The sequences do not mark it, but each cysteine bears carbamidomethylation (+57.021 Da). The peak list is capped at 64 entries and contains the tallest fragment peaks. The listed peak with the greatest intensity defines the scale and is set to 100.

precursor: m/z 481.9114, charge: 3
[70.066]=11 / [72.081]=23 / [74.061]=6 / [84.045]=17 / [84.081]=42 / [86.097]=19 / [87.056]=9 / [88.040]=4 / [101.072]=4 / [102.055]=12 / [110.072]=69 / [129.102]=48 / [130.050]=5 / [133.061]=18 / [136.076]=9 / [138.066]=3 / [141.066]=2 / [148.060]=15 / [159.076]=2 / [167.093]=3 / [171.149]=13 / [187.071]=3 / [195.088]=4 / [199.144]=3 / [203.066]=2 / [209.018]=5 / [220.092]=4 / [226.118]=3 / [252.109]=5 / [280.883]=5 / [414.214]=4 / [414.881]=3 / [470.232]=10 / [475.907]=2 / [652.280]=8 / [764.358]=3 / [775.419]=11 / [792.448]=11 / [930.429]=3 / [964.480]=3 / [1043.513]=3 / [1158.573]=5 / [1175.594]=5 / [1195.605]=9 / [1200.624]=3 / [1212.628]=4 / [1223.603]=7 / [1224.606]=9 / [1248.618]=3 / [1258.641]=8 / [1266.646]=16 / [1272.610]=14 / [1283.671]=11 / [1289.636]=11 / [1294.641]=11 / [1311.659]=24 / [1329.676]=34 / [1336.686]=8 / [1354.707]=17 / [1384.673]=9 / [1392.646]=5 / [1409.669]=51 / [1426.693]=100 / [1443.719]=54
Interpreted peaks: {"84.045": "imm E-H2O", "86.097": "imm L/I", "87.056": "imm N", "88.040": "imm D", "102.055": "imm E", "110.072": "imm H", "133.061": "y1", "136.076": "imm Y", "187.071": "y2-NH3", "252.109": "b2", "475.907": "precursor-H2O 3+", "652.280": "b5", "775.419": "y6-NH3", "792.448": "y6", "964.480": "b7", "1175.594": "y9-NH3", "1223.603": "b9-NH3", "1224.606": "b9-NH3 isotope", "1283.671": "a10", "1289.636": "y10-NH3", "1294.641": "b10-NH3", "1311.659": "b10", "1443.719": "precursor"}
Ranking:
1) HNERDRRIYAN 85%
2) something unlisted 15%
Modifications: none | Molecular formula: C59H94N24O19 | Calculated monoisotopic mass: 1442.7127 Da | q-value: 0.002 | Measured neutral mass: 1442.712 Da

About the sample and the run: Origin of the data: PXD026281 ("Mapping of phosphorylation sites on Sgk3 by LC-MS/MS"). Sample species: Homo sapiens. Sample details: strain: HEK 293T cells (expression host); material: purified recombinant Sgk3 protein; extract: GluC digest. Proteins were digested with Glu-C. Note that the instrument was Q Exactive. Peaks come from MaxQuant's processed lists, in which most multiply charged fragments are given as 1+.